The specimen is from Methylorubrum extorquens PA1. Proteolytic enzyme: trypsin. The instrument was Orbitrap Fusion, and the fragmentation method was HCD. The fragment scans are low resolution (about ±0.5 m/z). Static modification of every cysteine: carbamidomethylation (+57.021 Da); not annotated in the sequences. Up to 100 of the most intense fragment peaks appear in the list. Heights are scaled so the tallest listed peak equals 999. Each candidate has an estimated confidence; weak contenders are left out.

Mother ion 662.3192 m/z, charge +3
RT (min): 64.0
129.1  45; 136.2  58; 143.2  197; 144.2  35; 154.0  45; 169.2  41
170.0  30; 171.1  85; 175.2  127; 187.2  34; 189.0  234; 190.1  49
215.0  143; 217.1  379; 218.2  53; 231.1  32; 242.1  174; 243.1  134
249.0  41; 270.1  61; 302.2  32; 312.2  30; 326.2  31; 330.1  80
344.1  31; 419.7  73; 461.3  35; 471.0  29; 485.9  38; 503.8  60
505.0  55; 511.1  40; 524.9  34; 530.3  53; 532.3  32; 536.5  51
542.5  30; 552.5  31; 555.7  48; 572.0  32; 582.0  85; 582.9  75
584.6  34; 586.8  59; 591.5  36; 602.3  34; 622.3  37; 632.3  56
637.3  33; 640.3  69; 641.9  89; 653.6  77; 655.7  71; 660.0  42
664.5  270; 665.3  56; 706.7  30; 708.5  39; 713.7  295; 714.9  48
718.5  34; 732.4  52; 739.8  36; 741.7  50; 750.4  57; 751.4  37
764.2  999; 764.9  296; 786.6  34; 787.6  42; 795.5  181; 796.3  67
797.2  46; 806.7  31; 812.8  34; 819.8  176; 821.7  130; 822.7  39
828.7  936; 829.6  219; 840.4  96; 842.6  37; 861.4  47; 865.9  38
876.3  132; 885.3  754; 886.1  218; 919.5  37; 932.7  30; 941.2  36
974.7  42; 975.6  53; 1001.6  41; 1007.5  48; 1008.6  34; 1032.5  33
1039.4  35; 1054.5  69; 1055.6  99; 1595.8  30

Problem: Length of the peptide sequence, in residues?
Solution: Residue count: 17.

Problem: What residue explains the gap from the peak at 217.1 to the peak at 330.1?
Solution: The gap is 113.0, which matches leucine or isoleucine (L/I), residue mass 113.1.

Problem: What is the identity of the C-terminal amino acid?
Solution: R, arginine.

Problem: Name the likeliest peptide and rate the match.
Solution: SEIETVYRPDGGPFFDR (confidence 0.99)

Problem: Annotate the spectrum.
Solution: [(136.2, "immonium Y"), (175.2, "y1"), (189.0, "a2"), (217.1, "b2"), (302.2, "a3"), (312.2, "b3-H2O"), (330.1, "b3"), (713.7, "y12²⁺"), (764.2, "y13²⁺"), (795.5, "y7"), (819.8, "y14-H2O²⁺ or y14-NH3²⁺"), (828.7, "y14²⁺"), (876.3, "y15-H2O²⁺ or y15-NH3²⁺"), (885.3, "y15²⁺"), (1007.5, "y9"), (1008.6, "y9+i")]

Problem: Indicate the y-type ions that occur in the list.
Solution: y1, y7, y9, y12, y13, y14 and y15.

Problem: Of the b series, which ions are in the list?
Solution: b2 and b3.